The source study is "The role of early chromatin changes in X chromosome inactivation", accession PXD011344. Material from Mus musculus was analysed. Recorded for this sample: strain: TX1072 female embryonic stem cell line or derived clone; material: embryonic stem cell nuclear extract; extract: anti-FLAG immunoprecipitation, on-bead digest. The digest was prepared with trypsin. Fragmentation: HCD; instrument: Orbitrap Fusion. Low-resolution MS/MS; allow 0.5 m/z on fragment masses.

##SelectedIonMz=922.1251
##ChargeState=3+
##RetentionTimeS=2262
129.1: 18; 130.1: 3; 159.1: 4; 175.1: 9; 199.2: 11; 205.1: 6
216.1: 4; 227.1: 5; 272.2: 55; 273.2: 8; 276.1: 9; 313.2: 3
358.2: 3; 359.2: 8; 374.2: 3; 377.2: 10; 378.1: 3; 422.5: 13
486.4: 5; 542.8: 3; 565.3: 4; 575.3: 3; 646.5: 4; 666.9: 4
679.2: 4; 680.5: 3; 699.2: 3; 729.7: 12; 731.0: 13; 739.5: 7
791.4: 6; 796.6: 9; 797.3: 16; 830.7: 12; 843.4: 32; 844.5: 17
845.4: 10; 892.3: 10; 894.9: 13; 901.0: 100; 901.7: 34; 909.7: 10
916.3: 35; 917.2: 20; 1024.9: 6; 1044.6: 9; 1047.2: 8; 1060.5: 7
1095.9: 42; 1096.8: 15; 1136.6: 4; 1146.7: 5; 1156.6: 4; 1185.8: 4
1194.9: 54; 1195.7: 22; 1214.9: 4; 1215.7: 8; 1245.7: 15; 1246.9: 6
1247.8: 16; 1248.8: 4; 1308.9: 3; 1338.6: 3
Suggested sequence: M[Oxidation]GATPTPFKSTGDITAAGVTEASREPR [high]
Mods: oxidation on M1
Monoisotopic mass: 2763.3498 Da
Mass error: +1.3 ppm
Explained intensity: 44%
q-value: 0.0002
Protein match: Tight junction protein 2 (Tjp2, Q9Z0U1)
Residues: 432-458
Stretches of unproven order: M1-G2, P5-T6, F8-K9, S10-D13, I14-A16, A17-G18, V19-E21, A22-E25
Labelled peaks: 175.1 y1, 272.2 y2, 358.2 y6 2+, 1044.6 y9, 729.7 y14 2+, 909.7 y18 2+, 1047.2 y20 2+, 1095.9 y21 2+, 731.0 y21 3+, 1194.9 y23 2+, 830.7 y24 3+, 205.1 b2, 276.1 b3, 377.2 b4, 575.3 b6, 797.3 b16 2+, 1185.8 y23-H2O 2+, 359.2 b4-H2O, 901.7 b19-H2O 2+, 916.3 prec-H2O 3+, 378.1 b4 iso1